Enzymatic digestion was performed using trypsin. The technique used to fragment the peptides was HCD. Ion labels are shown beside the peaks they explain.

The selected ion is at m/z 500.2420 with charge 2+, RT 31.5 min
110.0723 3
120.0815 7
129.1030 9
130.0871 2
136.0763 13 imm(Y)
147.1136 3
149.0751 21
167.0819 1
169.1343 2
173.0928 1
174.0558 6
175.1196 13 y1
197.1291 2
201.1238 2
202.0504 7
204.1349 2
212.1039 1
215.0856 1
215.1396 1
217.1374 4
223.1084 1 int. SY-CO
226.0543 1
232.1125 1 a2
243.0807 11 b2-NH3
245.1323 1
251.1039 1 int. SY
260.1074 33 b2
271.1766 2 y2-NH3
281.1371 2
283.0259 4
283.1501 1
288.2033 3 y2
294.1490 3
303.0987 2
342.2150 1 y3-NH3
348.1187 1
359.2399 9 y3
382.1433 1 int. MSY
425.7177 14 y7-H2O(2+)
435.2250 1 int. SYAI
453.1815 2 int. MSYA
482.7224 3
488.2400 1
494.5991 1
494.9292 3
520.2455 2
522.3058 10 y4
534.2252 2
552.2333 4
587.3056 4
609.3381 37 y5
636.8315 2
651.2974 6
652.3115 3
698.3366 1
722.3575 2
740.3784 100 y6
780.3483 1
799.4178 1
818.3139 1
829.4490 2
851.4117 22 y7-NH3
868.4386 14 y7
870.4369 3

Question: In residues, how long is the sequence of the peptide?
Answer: Its length is 8 residues.

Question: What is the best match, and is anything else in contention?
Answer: {"MQMSYAIR": "confident, 99%"}

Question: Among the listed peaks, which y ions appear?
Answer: y1, y2, y3, y4, y5, y6 and y7.

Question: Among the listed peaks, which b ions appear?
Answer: b2.

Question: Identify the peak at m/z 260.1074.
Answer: At m/z 260.1074: b2, corresponding to the first 2 residues (MQ), charge 1+.